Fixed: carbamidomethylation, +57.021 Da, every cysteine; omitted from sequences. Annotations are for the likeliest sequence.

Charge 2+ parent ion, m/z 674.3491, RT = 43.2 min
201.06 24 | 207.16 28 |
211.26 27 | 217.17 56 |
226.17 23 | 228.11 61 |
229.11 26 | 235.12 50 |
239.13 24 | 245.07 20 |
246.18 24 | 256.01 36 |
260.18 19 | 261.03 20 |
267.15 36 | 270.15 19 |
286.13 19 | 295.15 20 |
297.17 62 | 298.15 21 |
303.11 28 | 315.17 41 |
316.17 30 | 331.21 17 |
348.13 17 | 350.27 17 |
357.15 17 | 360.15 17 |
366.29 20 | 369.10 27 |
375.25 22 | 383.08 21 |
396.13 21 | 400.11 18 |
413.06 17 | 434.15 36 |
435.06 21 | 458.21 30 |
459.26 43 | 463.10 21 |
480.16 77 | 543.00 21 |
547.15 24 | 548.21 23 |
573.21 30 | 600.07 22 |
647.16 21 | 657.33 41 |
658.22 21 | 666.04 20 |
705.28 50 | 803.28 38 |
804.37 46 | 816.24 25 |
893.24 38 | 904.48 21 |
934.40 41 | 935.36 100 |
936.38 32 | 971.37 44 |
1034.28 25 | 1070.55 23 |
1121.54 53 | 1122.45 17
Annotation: b2 = 228.11, y2-NH3 = 286.13, b3-H2O = 297.17, y2 = 303.11, b3 = 315.17, b4-H2O = 396.13, y3 = 434.15, y4 = 547.15, y6 = 803.28, y7 = 934.40
Candidate: LNSVMQQLMQR, probability 99%
Monoisotopic mass: 1346.6799 Da; Mass error: +2.8 ppm; Bonds covered: 7 of 10; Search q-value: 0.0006; Protein: Surfactin synthase subunit 1 (srfAA, P27206); Location: 2140-2150; Taxon: Bacillus subtilis; Precursor neutral mass: 1346.684 Da; Order taken from the database: L1-N2, Q10-R11

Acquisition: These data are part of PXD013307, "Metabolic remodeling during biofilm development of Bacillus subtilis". Species of origin: Bacillus subtilis subsp. subtilis NCIB 3610 = ATCC 6051 = DSM 10. Experimental condition: strain: NCIB 3610; material: pellicle biofilm cells; time: 32 h. For digestion, trypsin was used. Fragmented by HCD. Fragments were measured at unit resolution, so match them within 0.5 m/z.